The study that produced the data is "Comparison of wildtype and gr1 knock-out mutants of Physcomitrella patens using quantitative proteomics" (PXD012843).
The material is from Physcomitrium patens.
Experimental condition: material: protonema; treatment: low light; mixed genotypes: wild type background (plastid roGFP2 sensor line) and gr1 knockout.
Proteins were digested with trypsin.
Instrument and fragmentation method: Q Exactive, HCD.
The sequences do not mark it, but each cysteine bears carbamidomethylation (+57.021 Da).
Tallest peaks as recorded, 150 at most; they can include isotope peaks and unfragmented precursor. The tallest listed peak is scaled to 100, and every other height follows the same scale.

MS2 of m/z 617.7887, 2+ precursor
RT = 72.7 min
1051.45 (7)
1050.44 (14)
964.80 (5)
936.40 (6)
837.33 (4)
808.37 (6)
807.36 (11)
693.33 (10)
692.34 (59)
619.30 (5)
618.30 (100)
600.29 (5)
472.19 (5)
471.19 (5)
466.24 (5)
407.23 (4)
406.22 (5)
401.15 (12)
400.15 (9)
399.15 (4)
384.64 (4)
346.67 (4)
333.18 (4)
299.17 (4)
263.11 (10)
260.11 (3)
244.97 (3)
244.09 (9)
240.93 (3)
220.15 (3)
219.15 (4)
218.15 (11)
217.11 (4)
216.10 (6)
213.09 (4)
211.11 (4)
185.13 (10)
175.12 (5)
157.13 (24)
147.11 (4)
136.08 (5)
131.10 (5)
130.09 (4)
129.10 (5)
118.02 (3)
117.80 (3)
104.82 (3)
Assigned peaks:
692.34	y5
157.13	a2
1050.44	y8
807.36	y6
185.13	b2
244.09	int. NE
1051.45	y8+i
216.10	int. NE-CO
936.40	y7
175.12	y1
466.24	y3
136.08	immonium Y
346.67	y5^2
299.17	b3
213.09	int. DP
Candidates, best first:
- ALNEDPEQYR (prob. 0.99)
Mass error: +0.2 ppm | Explained intensity: 40% | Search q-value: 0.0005 | Protein's organism: Physcomitrium patens | Precursor neutral mass: 1233.563 Da | Termini: one end was not made by the enzyme | Order not shown by the fragments: A1-L2, P6-E7, Q8-Y9